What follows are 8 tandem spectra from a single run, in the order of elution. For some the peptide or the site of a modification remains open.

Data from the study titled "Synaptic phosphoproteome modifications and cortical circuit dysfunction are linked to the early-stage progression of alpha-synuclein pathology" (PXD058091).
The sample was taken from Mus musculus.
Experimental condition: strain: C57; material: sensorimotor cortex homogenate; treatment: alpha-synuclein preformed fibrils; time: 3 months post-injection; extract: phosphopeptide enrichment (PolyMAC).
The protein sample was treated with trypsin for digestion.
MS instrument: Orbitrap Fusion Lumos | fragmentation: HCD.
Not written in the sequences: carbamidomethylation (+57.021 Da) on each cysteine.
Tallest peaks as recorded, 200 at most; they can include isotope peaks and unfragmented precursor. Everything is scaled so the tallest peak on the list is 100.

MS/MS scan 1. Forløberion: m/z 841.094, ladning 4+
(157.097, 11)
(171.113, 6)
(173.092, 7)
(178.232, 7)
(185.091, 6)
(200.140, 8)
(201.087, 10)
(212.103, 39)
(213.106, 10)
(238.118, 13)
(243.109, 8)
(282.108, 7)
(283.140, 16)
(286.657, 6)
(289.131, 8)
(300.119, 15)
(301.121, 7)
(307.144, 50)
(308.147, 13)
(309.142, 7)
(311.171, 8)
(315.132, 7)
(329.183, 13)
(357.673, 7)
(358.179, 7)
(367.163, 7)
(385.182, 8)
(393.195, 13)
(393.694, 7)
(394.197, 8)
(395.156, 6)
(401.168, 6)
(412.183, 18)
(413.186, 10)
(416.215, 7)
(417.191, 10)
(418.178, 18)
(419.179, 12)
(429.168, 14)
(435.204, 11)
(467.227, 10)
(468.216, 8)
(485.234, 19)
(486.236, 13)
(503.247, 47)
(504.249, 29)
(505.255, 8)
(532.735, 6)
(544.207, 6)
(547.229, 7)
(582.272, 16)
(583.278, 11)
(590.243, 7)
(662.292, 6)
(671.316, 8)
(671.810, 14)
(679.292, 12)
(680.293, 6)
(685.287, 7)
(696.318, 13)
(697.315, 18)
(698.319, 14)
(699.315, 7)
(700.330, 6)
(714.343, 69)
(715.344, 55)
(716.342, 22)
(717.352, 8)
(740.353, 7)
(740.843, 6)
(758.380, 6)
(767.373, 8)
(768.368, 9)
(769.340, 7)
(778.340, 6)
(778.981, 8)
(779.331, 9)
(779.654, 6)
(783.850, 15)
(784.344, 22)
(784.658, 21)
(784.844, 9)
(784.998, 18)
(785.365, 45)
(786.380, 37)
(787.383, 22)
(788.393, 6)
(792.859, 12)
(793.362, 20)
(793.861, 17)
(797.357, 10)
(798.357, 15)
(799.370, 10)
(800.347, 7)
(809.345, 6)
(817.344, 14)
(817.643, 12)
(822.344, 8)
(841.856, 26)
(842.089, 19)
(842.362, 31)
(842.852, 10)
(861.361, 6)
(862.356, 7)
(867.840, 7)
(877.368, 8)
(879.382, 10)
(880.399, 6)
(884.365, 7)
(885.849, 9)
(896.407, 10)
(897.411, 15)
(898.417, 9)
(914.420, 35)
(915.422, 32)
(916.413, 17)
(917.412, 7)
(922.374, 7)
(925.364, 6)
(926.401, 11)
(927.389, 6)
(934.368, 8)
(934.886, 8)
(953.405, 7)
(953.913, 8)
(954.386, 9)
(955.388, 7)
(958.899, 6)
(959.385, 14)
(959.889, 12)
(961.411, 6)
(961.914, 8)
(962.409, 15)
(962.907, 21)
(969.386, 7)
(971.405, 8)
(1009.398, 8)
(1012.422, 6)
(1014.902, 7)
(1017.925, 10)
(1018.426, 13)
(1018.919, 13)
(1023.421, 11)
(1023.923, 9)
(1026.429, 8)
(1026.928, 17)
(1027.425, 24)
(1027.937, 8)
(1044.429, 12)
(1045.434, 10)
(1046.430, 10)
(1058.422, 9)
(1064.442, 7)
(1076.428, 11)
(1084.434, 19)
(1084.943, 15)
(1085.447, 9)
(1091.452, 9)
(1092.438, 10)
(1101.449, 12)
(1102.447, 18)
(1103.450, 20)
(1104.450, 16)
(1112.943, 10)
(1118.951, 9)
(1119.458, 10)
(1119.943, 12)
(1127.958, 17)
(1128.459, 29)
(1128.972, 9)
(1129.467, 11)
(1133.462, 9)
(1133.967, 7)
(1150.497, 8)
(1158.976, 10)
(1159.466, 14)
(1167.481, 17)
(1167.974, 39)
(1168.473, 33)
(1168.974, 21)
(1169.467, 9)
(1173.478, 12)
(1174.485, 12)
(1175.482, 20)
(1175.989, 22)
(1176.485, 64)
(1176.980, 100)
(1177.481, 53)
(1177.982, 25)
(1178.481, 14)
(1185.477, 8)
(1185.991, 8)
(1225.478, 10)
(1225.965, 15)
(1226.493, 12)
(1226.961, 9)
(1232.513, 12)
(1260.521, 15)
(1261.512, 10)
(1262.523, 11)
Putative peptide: KAESSPNAEPS[Phospho]DEGNSREHSAGSCTNFQCK
Estimated probability: 0.45
Next best: KAESSPNAEPSDEGNSREHS[Phospho]AGSCTNFQCK - 0.30; KAESSPNAEPSDEGNS[Phospho]REHSAGSCTNFQCK - 0.15
The peaks do not settle the modification site.
From protein: SPARC-like protein 1 (Sparcl1, P70663)
Peak identities, assuming the first: 714.343 -> b7, 715.344 -> b7 isotope, 307.144 -> y2, 503.247 -> b5, 914.420 -> b9, 915.422 -> b9 isotope, 504.249 -> b5 isotope, 716.342 -> b7 2nd isotope, 1175.989 -> y21-98(2+) isotope, 962.907 -> y17-18(2+) 3rd isotope, 1175.482 -> y21-98(2+), 485.234 -> b5-18, 418.178 -> y3-17, 412.183 -> internal PNAE, 697.315 -> b7-17, 582.272 -> y4, 283.140 -> internal PNA, 962.409 -> y17-18(2+) 2nd isotope, 698.319 -> b7-17 isotope, 696.318 -> y5, 393.195 -> b8(2+), 329.183 -> b3, 308.147 -> y2 isotope, 679.292 -> y5-17, 1044.429 -> y8, 1101.449 -> y9, 435.204 -> y3, 583.278 -> y4 isotope, 1092.438 -> y19(2+), 1045.434 -> y8 isotope, 896.407 -> b9-18, 1046.430 -> y8 2nd isotope, 797.357 -> y6, 413.186 -> internal PNAE isotope, 417.191 -> y3-18, 505.255 -> b5 2nd isotope, 200.140 -> b2, 767.373 -> b8-18, 289.131 -> y2-18, 311.171 -> b3-18, 961.914 -> y17-18(2+) isotope, 315.132 -> internal NAE, 416.215 -> b4, 393.694 -> b8(2+) isotope, 357.673 -> b7(2+), 401.168 -> internal ESSP, 961.411 -> y17-18(2+), 680.293 -> y5-17 isotope

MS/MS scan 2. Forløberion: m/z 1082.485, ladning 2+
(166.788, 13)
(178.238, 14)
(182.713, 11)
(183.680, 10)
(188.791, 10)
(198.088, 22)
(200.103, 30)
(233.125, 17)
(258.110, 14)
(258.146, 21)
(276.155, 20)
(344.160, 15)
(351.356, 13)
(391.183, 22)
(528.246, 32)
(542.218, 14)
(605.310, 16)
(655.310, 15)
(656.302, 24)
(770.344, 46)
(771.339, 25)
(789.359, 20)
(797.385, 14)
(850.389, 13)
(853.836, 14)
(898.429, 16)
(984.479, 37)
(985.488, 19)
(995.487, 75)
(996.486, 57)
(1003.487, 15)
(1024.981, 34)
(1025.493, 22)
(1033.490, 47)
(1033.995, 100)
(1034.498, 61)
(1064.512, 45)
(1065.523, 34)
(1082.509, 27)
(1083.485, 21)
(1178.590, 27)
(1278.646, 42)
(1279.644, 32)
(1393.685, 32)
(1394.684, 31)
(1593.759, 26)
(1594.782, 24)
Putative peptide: GSAQESLDTIS[Phospho]PKNQHDEK
Estimated probability: 0.99
Next best: none found
Theoretical neutral mass: 2162.9481 Da
From protein: Microtubule-associated protein 2 (Map2, P20357)
Peak identities: 1033.995 -> p-98(2+) isotope, 995.487 -> y8, 1034.498 -> p-98(2+) 2nd isotope, 996.486 -> y8 isotope, 1033.490 -> p-98(2+), 770.344 -> y6, 1064.512 -> y9-98, 1278.646 -> y11-98, 984.479 -> b10-18, 1065.523 -> y9-98 isotope, 1279.644 -> y11-98 isotope, 1393.685 -> y12-98, 528.246 -> y4, 1394.684 -> y12-98 isotope, 200.103 -> internal AQ, 1593.759 -> y14-98, 656.302 -> y5, 198.088 -> b3-18, 391.183 -> y3, 258.146 -> y2-18, 276.155 -> y2, 985.488 -> b10-18 isotope, 898.429 -> y7, 344.160 -> b4, 655.310 -> b7-18, 542.218 -> b6-18, 258.110 -> internal QE, 797.385 -> y14-98(2+)

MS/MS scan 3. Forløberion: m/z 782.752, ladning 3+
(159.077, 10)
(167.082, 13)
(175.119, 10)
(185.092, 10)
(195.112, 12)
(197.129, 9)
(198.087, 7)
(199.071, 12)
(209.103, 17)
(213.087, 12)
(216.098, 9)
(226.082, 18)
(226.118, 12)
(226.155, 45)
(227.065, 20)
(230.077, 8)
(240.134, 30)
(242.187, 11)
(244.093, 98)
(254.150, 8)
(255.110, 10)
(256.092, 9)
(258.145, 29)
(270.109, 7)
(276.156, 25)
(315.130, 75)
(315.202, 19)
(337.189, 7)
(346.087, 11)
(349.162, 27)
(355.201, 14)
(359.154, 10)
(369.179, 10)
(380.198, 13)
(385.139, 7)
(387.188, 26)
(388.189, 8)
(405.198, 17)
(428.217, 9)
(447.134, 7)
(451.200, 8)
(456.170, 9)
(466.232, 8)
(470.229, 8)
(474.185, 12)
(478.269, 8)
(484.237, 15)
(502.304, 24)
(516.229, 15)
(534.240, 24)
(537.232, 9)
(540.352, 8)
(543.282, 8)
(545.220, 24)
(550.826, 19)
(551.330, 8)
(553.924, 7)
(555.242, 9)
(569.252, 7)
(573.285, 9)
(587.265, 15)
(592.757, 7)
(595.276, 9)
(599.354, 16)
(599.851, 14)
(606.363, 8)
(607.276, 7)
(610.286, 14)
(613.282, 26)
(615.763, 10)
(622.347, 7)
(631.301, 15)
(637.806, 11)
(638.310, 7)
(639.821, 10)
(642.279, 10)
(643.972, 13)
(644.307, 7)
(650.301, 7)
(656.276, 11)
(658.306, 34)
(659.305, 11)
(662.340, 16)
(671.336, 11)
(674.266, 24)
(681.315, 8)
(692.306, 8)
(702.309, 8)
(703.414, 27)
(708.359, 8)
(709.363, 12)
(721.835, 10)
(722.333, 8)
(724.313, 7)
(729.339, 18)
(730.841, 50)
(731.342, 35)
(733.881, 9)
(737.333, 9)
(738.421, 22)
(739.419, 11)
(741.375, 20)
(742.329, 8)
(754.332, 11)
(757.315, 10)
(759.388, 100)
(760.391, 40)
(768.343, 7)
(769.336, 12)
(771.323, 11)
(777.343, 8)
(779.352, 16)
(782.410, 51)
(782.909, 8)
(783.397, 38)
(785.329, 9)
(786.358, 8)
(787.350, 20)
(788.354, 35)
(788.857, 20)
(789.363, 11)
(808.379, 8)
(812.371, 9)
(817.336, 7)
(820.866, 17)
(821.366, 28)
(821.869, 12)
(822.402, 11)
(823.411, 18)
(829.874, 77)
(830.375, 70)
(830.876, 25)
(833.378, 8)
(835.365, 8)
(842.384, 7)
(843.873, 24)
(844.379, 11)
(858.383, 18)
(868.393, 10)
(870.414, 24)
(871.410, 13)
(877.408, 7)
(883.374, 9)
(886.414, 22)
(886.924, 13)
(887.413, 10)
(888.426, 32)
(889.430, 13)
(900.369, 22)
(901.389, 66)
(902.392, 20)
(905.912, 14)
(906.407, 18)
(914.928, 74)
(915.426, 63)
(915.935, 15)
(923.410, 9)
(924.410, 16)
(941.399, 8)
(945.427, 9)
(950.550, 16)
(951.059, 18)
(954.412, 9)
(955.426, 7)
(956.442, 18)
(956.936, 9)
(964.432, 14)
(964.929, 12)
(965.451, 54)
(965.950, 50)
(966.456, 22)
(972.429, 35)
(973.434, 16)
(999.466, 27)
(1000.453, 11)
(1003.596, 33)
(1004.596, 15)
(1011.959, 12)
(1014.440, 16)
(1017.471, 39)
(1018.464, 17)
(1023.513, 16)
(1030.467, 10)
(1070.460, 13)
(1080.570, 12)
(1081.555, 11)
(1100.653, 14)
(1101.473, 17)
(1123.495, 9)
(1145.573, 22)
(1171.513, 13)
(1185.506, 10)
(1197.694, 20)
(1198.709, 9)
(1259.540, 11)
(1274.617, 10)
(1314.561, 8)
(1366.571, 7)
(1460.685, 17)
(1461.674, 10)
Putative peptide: AHGT[Phospho]PPPVSPKPPPPPTAPKPAK
Estimated probability: 0.80
Next best: AHGTPPPVS[Phospho]PKPPPPPTAPKPAK - 0.10
The peaks do not settle the modification site.
From protein: Caskin-1 (Caskin1, Q6P9K8)
Peak identities, assuming the first: 1003.596 -> y10, 349.162 -> b4-98, 703.414 -> y14-17(2+), 502.304 -> y10(2+), 1197.694 -> y12, 550.826 -> y11(2+), 315.202 -> y3, 951.059 -> y19(2+) isotope, 209.103 -> b2, 950.550 -> y19(2+), 599.354 -> y12(2+), 924.410 -> b9, 1004.596 -> y10 isotope, 1100.653 -> y11, 599.851 -> y12(2+) isotope, 551.330 -> y11(2+) isotope, 540.352 -> y5, 447.134 -> b4

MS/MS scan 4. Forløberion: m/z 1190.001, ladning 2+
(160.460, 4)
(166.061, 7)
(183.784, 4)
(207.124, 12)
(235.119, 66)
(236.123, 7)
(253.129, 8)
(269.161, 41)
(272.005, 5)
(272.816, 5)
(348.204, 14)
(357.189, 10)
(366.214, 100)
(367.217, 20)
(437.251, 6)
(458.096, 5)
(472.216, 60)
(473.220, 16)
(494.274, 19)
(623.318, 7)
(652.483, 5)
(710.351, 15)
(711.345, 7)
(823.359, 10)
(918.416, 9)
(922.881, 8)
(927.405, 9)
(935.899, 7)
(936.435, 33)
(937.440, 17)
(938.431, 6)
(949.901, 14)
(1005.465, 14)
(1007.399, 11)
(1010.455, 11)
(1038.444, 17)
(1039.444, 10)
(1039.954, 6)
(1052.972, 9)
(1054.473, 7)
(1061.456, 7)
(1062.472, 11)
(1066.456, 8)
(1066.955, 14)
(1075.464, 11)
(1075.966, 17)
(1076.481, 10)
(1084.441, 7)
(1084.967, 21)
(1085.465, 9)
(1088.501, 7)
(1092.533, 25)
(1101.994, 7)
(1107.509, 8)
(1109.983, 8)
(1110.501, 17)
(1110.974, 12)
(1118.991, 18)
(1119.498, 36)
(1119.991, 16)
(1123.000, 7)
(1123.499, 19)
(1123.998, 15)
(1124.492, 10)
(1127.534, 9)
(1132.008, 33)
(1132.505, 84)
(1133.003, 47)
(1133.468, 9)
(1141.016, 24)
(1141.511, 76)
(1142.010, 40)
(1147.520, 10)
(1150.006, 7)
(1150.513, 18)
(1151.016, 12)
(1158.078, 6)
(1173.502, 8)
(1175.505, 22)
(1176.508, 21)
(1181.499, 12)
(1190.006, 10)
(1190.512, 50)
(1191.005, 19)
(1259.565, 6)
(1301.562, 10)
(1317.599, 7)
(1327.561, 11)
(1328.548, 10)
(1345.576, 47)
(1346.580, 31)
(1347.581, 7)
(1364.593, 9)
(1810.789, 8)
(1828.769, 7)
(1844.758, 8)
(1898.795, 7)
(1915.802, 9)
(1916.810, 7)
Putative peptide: RAEDSYTSQHTS[Phospho]PESEGAPHL
Estimated probability: 0.90
Next best: RAEDSYTSQHT[Phospho]SPESEGAPHL - 0.10
The peaks do not settle the modification site.
Theoretical neutral mass: 2377.9812 Da
From protein: Epidermal growth factor receptor kinase substrate 8-like protein 2 (Eps8l2, Q99K30)
Peak identities, assuming the first: 366.214 -> y3, 472.216 -> b4, 1345.576 -> b12-98, 269.161 -> y2, 936.435 -> y9, 1346.580 -> b12-98 isotope, 1141.016 -> p-98(2+), 1175.505 -> b10, 1176.508 -> b10 isotope, 367.217 -> y3 isotope, 494.274 -> y5, 1038.444 -> b9, 937.440 -> y9 isotope, 1075.966 -> b20-98(2+) isotope, 473.220 -> b4 isotope, 710.351 -> y7, 1005.465 -> y10-98, 348.204 -> y3-18, 1181.499 -> p-17(2+), 1010.455 -> a9, 1007.399 -> b18(2+), 1075.464 -> b20-98(2+), 1190.006 -> p(2+), 357.189 -> b3, 1039.444 -> b9 isotope, 823.359 -> b7, 1147.520 -> a10, 1915.802 -> b18-98, 1844.758 -> b17-98, 922.881 -> b17-98(2+), 1347.581 -> b12-98 2nd isotope, 1916.810 -> b18-98 isotope, 623.318 -> y6, 437.251 -> y4

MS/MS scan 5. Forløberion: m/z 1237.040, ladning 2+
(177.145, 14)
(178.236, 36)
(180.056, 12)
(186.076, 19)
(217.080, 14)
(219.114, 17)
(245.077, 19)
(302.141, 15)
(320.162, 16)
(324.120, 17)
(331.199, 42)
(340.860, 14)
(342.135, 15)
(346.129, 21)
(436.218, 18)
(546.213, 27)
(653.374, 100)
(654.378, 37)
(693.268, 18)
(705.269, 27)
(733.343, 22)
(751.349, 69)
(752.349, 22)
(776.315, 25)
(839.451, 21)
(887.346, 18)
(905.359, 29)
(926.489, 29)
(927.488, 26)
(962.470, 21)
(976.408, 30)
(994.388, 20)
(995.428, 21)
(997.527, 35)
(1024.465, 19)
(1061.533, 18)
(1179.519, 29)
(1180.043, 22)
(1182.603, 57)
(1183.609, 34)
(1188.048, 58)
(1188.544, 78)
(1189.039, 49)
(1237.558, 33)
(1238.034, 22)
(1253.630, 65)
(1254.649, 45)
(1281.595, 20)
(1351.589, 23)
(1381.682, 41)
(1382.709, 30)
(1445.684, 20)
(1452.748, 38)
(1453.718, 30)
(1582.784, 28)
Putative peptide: AFTDEETEAQAGQASWPRS[Phospho]PSK
Estimated probability: 0.98
Next best: none found
Theoretical neutral mass: 2472.0595 Da
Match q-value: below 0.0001
From protein: Dystrophia myotonica WD repeat-containing protein (Dmwd, Q08274)
Peak identities: 653.374 -> y6-98, 1188.544 -> p-98(2+) isotope, 751.349 -> y6, 1253.630 -> y12-98, 1188.048 -> p-98(2+), 1182.603 -> y11-98, 1189.039 -> p-98(2+) 2nd isotope, 331.199 -> y3, 1381.682 -> y13-98, 1452.748 -> y14-98, 654.378 -> y6-98 isotope, 997.527 -> y9-98, 1183.609 -> y11-98 isotope, 976.408 -> b9-18, 905.359 -> b8-18, 926.489 -> y8-98, 546.213 -> b5-18, 927.488 -> y8-98 isotope, 776.315 -> b7-18, 733.343 -> y6-18, 752.349 -> y6 isotope, 839.451 -> y7-98, 994.388 -> b9, 245.077 -> internal DE, 1024.465 -> y8, 693.268 -> b6, 219.114 -> b2, 320.162 -> b3

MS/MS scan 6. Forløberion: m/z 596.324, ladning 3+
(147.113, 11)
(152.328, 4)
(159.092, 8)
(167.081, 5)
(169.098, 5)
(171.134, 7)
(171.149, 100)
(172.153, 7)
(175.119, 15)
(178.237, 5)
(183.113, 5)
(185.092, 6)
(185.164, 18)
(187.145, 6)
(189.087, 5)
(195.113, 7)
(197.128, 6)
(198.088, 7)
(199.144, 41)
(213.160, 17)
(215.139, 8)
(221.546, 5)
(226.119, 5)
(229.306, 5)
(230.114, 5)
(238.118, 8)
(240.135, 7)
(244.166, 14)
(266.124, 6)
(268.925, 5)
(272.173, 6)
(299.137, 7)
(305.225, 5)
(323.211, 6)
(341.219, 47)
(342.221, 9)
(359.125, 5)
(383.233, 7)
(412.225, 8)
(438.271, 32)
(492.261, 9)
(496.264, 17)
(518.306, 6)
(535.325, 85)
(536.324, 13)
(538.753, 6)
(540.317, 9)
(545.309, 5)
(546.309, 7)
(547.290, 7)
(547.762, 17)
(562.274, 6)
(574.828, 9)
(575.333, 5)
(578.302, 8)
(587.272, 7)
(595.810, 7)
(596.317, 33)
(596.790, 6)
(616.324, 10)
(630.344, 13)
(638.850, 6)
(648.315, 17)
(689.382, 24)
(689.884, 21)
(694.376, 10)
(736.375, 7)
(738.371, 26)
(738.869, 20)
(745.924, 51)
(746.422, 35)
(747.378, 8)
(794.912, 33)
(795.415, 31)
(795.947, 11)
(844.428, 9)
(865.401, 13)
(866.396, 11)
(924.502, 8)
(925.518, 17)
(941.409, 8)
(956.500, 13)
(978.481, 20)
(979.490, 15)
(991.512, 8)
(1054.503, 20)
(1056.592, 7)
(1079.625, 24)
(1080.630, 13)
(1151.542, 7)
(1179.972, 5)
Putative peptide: VVITQS[Phospho]PGKYVPPPPK
Estimated probability: 0.99
Next best: none found
Theoretical neutral mass: 1785.9430 Da
From protein: Transmembrane protein 185B (Tmem185b, Q8R3R5)
Peak identities: 171.149 -> a2, 535.325 -> y5, 745.924 -> y14-98(2+), 341.219 -> y3, 199.144 -> b2, 746.422 -> y14-98(2+) isotope, 794.912 -> y14(2+), 438.271 -> y4, 795.415 -> y14(2+) isotope, 738.371 -> y13(2+), 689.382 -> y13-98(2+), 1079.625 -> y10, 689.884 -> y13-98(2+) isotope, 738.869 -> y13(2+) isotope, 185.164 -> internal VI-28, 213.160 -> internal VI, 244.166 -> y2, 1080.630 -> y10 isotope, 536.324 -> y5 isotope, 147.113 -> y1, 574.828 -> y11-98(2+), 342.221 -> y3 isotope, 540.317 -> y10(2+), 215.139 -> internal IT, 195.113 -> internal PP, 172.153 -> a2 isotope, 323.211 -> y3-18, 197.128 -> internal VP, 187.145 -> internal IT-28, 545.309 -> internal PGKYV, 230.114 -> internal TQ, 575.333 -> y11-98(2+) isotope

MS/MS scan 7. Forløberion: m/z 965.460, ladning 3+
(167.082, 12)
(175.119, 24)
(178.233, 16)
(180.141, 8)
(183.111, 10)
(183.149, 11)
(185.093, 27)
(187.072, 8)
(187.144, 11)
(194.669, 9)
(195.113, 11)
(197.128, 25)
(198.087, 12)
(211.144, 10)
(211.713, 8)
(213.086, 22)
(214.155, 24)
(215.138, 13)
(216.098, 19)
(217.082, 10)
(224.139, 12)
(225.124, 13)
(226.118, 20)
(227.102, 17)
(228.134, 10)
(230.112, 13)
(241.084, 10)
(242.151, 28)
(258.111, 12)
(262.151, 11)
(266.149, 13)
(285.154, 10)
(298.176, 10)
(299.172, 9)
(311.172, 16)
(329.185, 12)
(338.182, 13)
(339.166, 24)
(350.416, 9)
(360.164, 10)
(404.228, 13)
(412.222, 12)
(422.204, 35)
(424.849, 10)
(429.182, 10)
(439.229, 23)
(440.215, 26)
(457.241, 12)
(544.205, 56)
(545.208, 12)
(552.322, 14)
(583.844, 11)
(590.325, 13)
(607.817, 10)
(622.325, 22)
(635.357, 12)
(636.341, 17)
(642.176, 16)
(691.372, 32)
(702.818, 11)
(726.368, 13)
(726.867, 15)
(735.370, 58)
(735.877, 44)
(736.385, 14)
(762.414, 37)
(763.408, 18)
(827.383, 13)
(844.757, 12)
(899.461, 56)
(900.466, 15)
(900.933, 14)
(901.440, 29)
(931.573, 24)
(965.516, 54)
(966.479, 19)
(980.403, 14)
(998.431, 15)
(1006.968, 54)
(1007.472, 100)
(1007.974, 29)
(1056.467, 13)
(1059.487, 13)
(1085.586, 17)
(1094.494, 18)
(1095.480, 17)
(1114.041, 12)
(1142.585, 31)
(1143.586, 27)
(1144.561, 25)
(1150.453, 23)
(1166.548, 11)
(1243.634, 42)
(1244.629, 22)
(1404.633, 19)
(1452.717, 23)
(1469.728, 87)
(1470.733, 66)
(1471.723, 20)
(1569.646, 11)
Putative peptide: QLNTITLPDFS[Phospho]DPETGSVHATSVAASR
Estimated probability: 0.99
Next best: none found
Theoretical neutral mass: 2893.3495 Da
From protein: Tetratricopeptide repeat protein 7B (Ttc7b, E9Q6P5)
Peak identities: 1007.472 -> y20-98(2+) isotope, 1469.728 -> y15, 1470.733 -> y15 isotope, 735.370 -> y15(2+), 899.461 -> y9, 1006.968 -> y20-98(2+), 735.877 -> y15(2+) isotope, 1243.634 -> y13, 762.414 -> y8, 691.372 -> y7, 1142.585 -> y12, 901.440 -> y18-98(2+) isotope, 1007.974 -> y20-98(2+) 2nd isotope, 242.151 -> b2, 185.093 -> internal PD-28, 1143.586 -> y12 isotope, 440.215 -> b4-17, 197.128 -> internal TI-18, 214.155 -> a2, 339.166 -> b3-17, 175.119 -> y1, 439.229 -> b4-18, 1452.717 -> y15-17, 1244.629 -> y13 isotope, 622.325 -> y13(2+), 213.086 -> internal PD, 216.098 -> internal NT, 1085.586 -> y11, 227.102 -> internal PE, 642.176 -> internal PDFS[Phospho]D, 726.867 -> y15-17(2+), 900.466 -> y9 isotope, 998.431 -> y19-18(2+), 736.385 -> y15(2+) 2nd isotope, 552.322 -> b5-18, 900.933 -> y18-98(2+), 404.228 -> y4, 590.325 -> y6, 827.383 -> y17-98(2+), 726.368 -> y15-18(2+), 338.182 -> b3-18, 215.138 -> internal TI, 225.124 -> b2-17, 230.112 -> internal AAS, 1114.041 -> y22-98(2+), 198.087 -> internal NT-18, 457.241 -> b4, 224.139 -> b2-18, 262.151 -> y2, 183.149 -> internal LP-28, 187.144 -> internal TI-28, 228.134 -> internal LN, 211.144 -> internal LP

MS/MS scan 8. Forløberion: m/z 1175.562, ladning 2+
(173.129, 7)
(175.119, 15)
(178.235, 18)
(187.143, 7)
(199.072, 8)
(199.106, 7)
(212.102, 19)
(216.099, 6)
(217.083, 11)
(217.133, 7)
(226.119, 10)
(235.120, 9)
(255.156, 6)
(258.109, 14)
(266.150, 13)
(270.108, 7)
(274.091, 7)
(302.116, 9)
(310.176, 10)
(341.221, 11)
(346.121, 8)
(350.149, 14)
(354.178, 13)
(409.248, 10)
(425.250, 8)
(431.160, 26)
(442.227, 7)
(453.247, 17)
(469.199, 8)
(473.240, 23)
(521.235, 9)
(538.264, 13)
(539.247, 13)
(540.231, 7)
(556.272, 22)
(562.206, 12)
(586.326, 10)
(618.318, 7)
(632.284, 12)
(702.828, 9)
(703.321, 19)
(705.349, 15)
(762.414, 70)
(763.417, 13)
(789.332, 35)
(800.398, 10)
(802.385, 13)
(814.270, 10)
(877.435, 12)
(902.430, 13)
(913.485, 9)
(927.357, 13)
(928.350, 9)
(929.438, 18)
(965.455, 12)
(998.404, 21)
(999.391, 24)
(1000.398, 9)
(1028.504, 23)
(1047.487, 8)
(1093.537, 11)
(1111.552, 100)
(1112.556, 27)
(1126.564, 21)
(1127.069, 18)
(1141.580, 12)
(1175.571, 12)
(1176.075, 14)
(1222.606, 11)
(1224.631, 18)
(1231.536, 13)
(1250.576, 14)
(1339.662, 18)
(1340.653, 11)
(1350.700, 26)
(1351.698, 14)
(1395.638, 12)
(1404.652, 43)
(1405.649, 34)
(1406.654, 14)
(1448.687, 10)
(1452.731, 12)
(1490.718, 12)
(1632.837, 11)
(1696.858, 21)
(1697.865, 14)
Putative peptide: IGSTT[Phospho]NPFLDIPHDPNAAVYK
Estimated probability: 0.35
Next best: IGS[Phospho]TTNPFLDIPHDPNAAVYK - 0.30; IGST[Phospho]TNPFLDIPHDPNAAVYK - 0.30
The peaks do not settle the modification site.
From protein: PH and SEC7 domain-containing protein 3 (Psd3, Q2PFD7)
Peak identities, assuming the first: 1111.552 -> y10, 762.414 -> y7, 1112.556 -> y10 isotope, 473.240 -> internal PFLD, 1028.504 -> b10-98, 556.272 -> y10(2+), 1126.564 -> p-98(2+), 1696.858 -> y15, 1127.069 -> p-98(2+) isotope, 1224.631 -> y11, 1339.662 -> y12, 453.247 -> internal PNAAV, 1697.865 -> y15 isotope, 763.417 -> y7 isotope, 354.178 -> internal PNAA, 877.435 -> y8, 1490.718 -> b14-98, 1452.731 -> y13, 1141.580 -> b11-98, 1093.537 -> y10-18, 310.176 -> y2, 800.398 -> y14(2+), 409.248 -> y3, 913.485 -> b9-98, 442.227 -> b5-98